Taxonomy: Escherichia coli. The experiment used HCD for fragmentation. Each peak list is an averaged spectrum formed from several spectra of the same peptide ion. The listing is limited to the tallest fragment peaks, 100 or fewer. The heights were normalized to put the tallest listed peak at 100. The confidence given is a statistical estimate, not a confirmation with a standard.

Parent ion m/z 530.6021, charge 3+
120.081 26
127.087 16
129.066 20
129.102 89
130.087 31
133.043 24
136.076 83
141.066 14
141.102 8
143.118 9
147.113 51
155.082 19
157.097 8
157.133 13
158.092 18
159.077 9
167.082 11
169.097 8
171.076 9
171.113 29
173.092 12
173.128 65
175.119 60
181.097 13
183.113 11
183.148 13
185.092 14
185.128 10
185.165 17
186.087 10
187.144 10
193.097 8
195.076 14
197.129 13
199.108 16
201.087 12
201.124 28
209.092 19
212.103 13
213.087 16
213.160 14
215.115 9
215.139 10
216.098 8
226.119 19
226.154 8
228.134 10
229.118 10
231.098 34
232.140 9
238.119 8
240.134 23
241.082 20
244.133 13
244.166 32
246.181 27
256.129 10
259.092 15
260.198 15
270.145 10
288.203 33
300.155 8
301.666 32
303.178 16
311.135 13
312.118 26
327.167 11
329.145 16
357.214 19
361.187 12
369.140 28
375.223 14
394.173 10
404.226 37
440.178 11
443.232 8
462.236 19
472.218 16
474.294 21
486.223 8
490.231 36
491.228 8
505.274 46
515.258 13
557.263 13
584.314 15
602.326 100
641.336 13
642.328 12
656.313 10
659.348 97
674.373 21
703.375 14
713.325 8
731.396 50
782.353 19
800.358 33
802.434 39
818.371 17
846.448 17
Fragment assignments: 175.119 [y1 +R] | 232.140 [y2 +G] | 303.178 [y3 +A] | 404.226 [y4 +T] | 505.274 [y5 +T] | 602.326 [y6 +P] | 301.666 [y6^2+] | 659.348 [y7 +G] | 199.108 [b2 +TP] | 270.145 [b3 +A] | 327.167 [b4 +G] | 490.231 [b5 +Y] | 818.371 [b9] | 158.092 [y1-NH3] | 215.115 [y2-NH3] | 244.133 [y5-H2O^2+] | 584.314 [y6-H2O] | 641.336 [y7-H2O] | 642.328 [y7-NH3] | 181.097 [b2-H2O] | 472.218 [b5-H2O] | 713.325 [b8-H2O] | 800.358 [b9-H2O] | 171.113 [a2] | 462.236 [a5] | 226.119 [internal-PAG] | 238.119 [internal-GPT-H2O] | 256.129 [internal-GPT] | 300.155 [internal-PTT] | 329.145 [internal-PSGS] | 136.076 [imm. Y] | 491.228 [b5 isotope]
Matches: {"TPAGYPSGSLGPTTAGR": 0.99}
Modifications: none | Chemical formula: C68H108N20O24 | Calculated monoisotopic mass: 1588.7845 Da | Explained intensity: 40% | Source protein: Fumarate hydratase class I, anaerobic (fumB, P14407) | Location: 427-443 | Order not fixed by the main ion series: T1-P2, P6-S9